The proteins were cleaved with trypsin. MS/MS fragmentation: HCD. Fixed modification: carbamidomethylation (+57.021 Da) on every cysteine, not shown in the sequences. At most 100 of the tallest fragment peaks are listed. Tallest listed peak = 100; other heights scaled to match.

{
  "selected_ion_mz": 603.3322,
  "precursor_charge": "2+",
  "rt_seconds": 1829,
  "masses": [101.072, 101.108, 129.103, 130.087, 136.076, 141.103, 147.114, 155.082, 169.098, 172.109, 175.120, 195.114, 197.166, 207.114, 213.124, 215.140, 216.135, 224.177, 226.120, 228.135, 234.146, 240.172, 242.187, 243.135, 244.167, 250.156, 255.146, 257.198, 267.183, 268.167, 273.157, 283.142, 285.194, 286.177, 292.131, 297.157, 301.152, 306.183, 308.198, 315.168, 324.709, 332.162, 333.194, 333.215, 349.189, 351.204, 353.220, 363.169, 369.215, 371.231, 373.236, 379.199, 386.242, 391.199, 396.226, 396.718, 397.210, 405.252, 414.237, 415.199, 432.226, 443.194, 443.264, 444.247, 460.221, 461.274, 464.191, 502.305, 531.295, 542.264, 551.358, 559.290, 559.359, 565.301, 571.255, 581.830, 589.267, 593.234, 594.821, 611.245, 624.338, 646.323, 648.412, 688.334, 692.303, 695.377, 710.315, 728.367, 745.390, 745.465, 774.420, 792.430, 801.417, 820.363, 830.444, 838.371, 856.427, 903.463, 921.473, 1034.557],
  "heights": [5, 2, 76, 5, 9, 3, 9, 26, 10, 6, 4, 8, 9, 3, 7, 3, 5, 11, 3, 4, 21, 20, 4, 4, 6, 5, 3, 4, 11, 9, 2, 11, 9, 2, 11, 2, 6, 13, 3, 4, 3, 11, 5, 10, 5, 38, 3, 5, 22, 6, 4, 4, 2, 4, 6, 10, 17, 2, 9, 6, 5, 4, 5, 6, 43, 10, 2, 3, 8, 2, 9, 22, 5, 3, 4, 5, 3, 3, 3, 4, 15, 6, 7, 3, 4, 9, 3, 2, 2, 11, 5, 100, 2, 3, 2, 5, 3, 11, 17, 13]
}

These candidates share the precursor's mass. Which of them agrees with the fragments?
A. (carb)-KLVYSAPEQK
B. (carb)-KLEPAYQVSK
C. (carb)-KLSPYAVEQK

Choice B, (carb)-KLEPAYQVSK. Matches (b and y ions) = 5 for A, 14 for B and 5 for C.

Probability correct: 0.99
What each peak is: immonium Q 101.072 | immonium K 101.108 | y1-H2O 129.103 | y1-NH3 130.087 | immonium Y 136.076 | y1 147.114 | b1 172.109 | y2-H2O 216.135 | y2 234.146 | a2 257.198 | b2-H2O 267.183 | b2-NH3 268.167 | b2 285.194 | int. QVS-H2O 297.157 | int. QVS 315.168 | int. PAY 332.162 | y3 333.215 | int. AYQ 363.169 | a3 386.242 | int. YQV 391.199 | b3-H2O 396.226 | y7++ 396.718 | b3-NH3 397.210 | b3 414.237 | y4-H2O 443.264 | y4-NH3 444.247 | int. PAYQ 460.221 | y4 461.274 | int. PAYQV 559.290 | b5-NH3 565.301 | precursor-NH3++ 594.821 | y5 624.338 | int. PAYQVS 646.323 | y6 695.377 | b6-NH3 728.367 | b6 745.390 | y7-H2O 774.420 | y7 792.430 | b7-NH3 856.427 | y8-H2O 903.463 | y8 921.473 | y9 1034.557